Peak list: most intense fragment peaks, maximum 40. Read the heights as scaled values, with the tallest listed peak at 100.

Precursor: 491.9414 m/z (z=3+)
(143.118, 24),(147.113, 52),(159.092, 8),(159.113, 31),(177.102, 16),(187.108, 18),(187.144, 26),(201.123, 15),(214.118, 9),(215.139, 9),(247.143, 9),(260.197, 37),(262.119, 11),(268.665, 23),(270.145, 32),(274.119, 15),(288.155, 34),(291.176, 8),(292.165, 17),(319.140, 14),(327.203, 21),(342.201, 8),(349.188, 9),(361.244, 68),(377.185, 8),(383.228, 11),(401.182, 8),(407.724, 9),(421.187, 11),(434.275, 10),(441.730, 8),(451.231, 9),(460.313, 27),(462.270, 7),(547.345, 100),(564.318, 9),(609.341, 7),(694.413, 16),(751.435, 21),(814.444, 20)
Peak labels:
| m/z | ion |
|---|---|
| 147.113 | y1 |
| 260.197 | y2 |
| 361.244 | y3 |
| 460.313 | y4 |
| 547.345 | y5 |
| 694.413 | y6 |
| 751.435 | y7 |
| 292.165 | b2 |
| 349.188 | b3 |
| 462.270 | b4 |
| 609.341 | b5 |
| 434.275 | a4 |
| 159.113 | int(SV-CO) |
| 187.108 | int(SV) |
| 187.144 | int(TL-CO) |
| 201.123 | int(VT) |
| 215.139 | int(TL) |
| 262.119 | int(FN) |
| 270.145 | int(SVT-H2O) |
| 288.155 | int(SVT) |
| 319.140 | int(FNG) |
Suggested sequence: YKGIFNGFSVTLK
P(correct): 99%
Runners-up: none found
Monoisotopic mass: 1472.8028 Da; Share of listed intensity explained: 71%; Cleavages seen: 11 of 12; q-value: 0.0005

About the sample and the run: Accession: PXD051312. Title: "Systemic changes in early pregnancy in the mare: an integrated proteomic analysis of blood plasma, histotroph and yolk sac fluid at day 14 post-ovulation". Source organism: Equus caballus. Protein digestion was performed with trypsin. Acquired with HCD fragmentation.